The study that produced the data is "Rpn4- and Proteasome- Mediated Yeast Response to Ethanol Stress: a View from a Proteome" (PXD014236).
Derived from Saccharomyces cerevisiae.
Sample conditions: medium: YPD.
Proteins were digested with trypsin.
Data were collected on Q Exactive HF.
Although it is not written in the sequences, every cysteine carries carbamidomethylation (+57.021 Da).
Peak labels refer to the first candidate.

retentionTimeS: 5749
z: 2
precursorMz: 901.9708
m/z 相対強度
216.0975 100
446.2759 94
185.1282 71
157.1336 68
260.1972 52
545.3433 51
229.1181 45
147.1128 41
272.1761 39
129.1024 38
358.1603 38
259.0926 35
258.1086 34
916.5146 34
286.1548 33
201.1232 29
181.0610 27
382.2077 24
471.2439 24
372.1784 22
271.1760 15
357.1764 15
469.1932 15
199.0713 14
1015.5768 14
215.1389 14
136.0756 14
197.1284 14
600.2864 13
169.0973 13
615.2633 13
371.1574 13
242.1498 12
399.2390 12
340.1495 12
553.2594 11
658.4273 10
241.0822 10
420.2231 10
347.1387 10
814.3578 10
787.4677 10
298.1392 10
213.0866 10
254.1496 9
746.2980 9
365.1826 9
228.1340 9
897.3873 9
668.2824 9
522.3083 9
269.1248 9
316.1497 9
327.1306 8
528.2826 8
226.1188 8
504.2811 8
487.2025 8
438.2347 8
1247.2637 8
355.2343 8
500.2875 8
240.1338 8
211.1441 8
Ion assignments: 147.1128 [y1 +K] | 260.1972 [y2 +L] | 446.2759 [y3 +W] | 545.3433 [y4 +V] | 658.4273 [y5 +I] | 787.4677 [y6 +E] | 916.5146 [y7 +E] | 1015.5768 [y8 +V] | 185.1282 [b2 +LA] | 129.1024 [y1-H2O] | 254.1496 [b3-H2O] | 382.2077 [b4-H2O] | 157.1336 [a2] | 340.1495 [int EVE-H2O] | 347.1387 [int SQM] | 357.1764 [int QEV] | 358.1603 [int EVE] | 372.1784 [int EEI] | 399.2390 [int IVW] | 471.2439 [int VEEI] | 487.2025 [int EVEE] | 528.2826 [int EIVW]
Peptide matches:
  LASQMQEVEEIVWLK - 0.99
Modified residues: none
Chemical formula: C81H131N19O25S
Calculated mass: 1801.9284 Da
Error: -0.8 ppm
Share of listed intensity explained: 49%
Cleavages seen: 9 of 14
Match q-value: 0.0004
Protein: Ribosome assembly protein SQT1 (SQT1, P35184)
Protein's organism: Saccharomyces cerevisiae